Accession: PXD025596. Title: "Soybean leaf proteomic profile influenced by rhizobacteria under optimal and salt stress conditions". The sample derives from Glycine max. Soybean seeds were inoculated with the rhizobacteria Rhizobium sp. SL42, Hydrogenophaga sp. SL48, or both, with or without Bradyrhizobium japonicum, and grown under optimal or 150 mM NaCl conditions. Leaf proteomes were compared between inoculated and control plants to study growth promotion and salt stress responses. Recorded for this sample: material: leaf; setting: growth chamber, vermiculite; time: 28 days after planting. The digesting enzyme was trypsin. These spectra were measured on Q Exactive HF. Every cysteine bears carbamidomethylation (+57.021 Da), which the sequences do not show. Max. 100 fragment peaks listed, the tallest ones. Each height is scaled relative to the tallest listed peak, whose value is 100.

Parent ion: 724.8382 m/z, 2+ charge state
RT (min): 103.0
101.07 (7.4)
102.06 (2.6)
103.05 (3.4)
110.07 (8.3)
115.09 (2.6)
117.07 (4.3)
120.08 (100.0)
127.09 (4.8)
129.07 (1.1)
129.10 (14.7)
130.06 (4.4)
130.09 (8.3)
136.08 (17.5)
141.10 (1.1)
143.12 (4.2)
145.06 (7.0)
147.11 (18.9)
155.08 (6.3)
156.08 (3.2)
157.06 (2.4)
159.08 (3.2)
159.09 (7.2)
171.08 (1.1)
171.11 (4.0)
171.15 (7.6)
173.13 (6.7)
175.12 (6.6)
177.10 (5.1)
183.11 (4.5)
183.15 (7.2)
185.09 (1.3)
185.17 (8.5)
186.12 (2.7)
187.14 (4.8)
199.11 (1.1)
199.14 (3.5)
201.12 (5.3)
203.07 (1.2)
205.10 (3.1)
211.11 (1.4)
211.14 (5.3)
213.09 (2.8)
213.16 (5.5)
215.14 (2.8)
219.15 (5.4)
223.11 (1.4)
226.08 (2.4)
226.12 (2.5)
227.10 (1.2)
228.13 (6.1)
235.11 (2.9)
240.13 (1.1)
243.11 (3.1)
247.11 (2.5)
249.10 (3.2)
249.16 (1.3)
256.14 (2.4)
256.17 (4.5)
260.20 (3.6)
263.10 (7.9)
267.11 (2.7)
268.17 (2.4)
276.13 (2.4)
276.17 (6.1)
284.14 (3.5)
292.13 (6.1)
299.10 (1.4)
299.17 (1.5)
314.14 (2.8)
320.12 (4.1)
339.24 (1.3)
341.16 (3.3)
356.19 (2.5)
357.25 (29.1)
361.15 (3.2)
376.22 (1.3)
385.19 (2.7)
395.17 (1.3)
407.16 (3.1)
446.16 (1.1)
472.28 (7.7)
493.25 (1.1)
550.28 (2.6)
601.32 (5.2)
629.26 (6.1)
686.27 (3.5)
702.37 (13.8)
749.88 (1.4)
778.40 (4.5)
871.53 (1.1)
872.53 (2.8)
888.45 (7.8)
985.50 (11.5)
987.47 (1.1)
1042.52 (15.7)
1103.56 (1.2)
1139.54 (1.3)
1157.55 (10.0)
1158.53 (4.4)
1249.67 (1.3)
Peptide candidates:
#1 SGFDGPWTEDPLK: 99%
Formula: C66H93N15O22 | Calculated monoisotopic mass: 1447.6620 Da | Cleavages seen: 11 of 12 | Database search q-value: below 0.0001 | Neutral mass: 1447.662 Da
Fragment ions: imm. E 102.06 | a(2) 117.07 | imm. F 120.08 | internal-GP-CO 127.09 | y(1)-H2O 129.10 | y(1)-NH3 130.09 | b(2) 145.06 | y(1) 147.11 | internal-GP 155.08 | imm. W 159.09 | internal-GF-CO 177.10 | internal-PL-CO 183.15 | internal-DP-CO 185.09 | internal-GF 205.10 | internal-PL 211.14 | internal-DP 213.09 | internal-FD-CO 235.11 | internal-PW-CO 256.14 | y(2) 260.20 | internal-FD 263.10 | internal-PW 284.14 | b(3) 292.13 | internal-GFD 320.12 | y(3)-H2O 339.24 | internal-GPW 341.16 | y(3) 357.25 | internal-PWT 385.19 | b(4) 407.16 | b(5)-H2O 446.16 | y(4) 472.28 | y(8) 2+ 493.25 | y(5) 601.32 | internal-PWTED 629.26 | y(6) 702.37 | y(7) 888.45 | y(8) 985.50 | y(9) 1042.52 | y(10)-H2O 1139.54 | y(10) 1157.55